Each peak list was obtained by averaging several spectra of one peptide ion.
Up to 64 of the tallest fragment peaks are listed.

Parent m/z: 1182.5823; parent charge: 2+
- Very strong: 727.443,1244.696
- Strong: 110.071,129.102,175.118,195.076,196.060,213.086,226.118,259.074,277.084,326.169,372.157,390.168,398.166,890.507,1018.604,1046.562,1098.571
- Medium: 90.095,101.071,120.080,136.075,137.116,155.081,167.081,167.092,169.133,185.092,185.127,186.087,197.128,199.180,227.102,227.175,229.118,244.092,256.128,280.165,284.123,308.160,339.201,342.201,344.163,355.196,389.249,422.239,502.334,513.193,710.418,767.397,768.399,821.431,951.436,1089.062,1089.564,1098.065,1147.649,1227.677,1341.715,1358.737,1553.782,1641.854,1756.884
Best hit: EM[Oxidation]LLDAM[Carbamidomethyl]ENPEKYPQLTIR (fairly confident, 90%)
Modifications: oxidation on M2 and carbamidomethylation on M7; Formula: C102H166N26O34S2; Theoretical neutral mass: 2363.1501 Da; Cleavages seen: 11 of 18; Protein: Formate acetyltransferase 1 (pflB, P09373); Location: 714-732; Taxon: Escherichia coli; Stretches of unproven order: E1-M2, L4-E8, P14-Q15, T17-I18
Assignments: imm(Q) at 101.071 | imm(Y) at 136.075 | y1 at 175.118 | internal-LL-CO at 199.180 | b2-CH4SO at 213.086 | internal-PQ at 226.118 | internal-PE at 227.102 | internal-LL at 227.175 | internal-LD at 229.118 | internal-EN at 244.092 | b2-H2O at 259.074 | b2 at 277.084 | b3-CH4SO at 326.169 | internal-PQL at 339.201 | internal-LLD at 342.201 | internal-PEK at 355.196 | b3-H2O at 372.157 | y3 at 389.249 | b3 at 390.168 | y4 at 502.334 | y6-NH3 at 710.418 | y6 at 727.443 | y7 at 890.507 | y8 at 1018.604 | y9 at 1147.649 | y10-NH3 at 1227.677 | y10 at 1244.696 | y11-NH3 at 1341.715 | y11 at 1358.737

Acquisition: The sample was taken from Escherichia coli. The technique used to fragment the peptides was HCD.